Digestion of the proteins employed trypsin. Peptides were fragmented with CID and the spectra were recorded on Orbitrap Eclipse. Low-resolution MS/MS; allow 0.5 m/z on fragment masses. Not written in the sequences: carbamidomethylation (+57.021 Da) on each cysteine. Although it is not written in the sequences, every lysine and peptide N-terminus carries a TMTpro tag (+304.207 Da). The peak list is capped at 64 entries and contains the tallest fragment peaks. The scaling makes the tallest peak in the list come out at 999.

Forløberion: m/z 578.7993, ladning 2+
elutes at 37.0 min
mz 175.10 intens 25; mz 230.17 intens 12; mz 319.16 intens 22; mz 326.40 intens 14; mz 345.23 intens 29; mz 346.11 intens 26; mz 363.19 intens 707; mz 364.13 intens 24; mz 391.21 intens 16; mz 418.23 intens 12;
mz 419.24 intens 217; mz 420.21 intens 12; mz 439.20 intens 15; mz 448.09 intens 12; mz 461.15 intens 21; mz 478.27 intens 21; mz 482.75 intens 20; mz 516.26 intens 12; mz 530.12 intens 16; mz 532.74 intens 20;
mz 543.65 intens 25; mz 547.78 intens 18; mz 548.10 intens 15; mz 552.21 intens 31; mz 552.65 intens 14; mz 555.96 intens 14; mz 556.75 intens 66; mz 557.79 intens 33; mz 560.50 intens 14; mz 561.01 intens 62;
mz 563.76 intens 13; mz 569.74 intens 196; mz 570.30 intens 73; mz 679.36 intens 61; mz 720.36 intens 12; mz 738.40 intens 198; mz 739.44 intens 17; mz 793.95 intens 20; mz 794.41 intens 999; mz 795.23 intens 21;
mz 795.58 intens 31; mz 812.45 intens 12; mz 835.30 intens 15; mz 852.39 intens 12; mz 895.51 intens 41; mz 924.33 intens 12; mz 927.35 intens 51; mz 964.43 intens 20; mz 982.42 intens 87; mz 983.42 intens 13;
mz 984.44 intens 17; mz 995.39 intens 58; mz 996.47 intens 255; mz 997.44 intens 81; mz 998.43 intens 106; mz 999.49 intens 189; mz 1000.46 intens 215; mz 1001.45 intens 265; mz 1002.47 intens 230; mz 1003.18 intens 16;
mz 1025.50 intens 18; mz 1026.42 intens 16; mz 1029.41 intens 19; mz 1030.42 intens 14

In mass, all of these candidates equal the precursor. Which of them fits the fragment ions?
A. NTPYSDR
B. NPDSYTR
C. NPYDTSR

Best fit: C
Matched b and y ions by option: 5 for A, 6 for B and 10 for C.

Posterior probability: 99%
Ions assigned: 175.10 (y1), 345.23 (y3-H2O), 363.19 (y3), 364.13 (y3 isotope), 419.24 (b1), 420.21 (b1 isotope), 461.15 (y4-NH3), 478.27 (y4), 569.74 (prec-H2O++), 679.36 (b3), 738.40 (y6), 739.44 (y6 isotope), 794.41 (b4), 795.23 (b4 isotope), 895.51 (b5), 964.43 (b6-H2O), 982.42 (b6), 983.42 (b6 isotope)